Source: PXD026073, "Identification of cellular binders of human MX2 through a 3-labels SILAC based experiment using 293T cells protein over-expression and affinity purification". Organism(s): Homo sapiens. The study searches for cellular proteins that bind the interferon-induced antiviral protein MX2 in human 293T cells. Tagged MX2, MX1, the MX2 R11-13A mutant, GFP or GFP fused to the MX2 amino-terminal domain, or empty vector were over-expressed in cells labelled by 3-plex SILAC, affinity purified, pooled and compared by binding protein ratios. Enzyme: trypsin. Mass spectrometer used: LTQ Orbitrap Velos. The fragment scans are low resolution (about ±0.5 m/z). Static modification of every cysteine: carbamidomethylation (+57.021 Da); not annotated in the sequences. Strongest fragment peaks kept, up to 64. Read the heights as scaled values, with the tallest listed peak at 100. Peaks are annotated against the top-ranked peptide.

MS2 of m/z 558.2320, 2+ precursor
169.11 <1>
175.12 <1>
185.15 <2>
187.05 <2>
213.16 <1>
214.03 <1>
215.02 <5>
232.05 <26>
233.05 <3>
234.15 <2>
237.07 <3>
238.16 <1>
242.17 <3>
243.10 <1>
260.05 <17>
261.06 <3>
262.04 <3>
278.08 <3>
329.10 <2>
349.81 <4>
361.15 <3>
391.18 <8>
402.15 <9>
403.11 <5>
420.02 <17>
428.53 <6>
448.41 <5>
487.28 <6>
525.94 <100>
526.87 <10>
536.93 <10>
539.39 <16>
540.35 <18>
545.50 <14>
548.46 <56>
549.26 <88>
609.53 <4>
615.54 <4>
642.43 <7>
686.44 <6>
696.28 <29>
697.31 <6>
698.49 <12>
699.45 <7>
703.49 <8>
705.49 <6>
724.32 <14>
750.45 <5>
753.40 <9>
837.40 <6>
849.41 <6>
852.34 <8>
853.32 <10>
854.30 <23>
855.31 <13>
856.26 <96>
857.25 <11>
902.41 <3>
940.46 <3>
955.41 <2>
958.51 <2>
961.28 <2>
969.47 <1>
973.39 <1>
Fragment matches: 402.15 [y3]; 696.28 [y5]; 856.26 [y6]; 955.41 [y7]; 260.05 [b2]; 420.02 [b3]; 961.28 [b7]; 232.05 [a2]; 697.31 [y5+i]; 857.25 [y6+i]
Possible peptides:
  CVCFFCSK(+8) (almost certain, 99%)
Modifications: a heavy SILAC label on K8
Chemical formula: C41[13C]6H70N10[15N]2O13S3
Calculated monoisotopic mass: 1114.4489 Da
Error: +0.5 ppm
Intensity explained: 28%
From protein: DNA-directed RNA polymerase II subunit RPB1 (POLR2A, P24928)
Residues: 109-116
Taxon: Homo sapiens
Measured neutral mass: 1114.449 Da
Order not shown by the fragments: C6-S7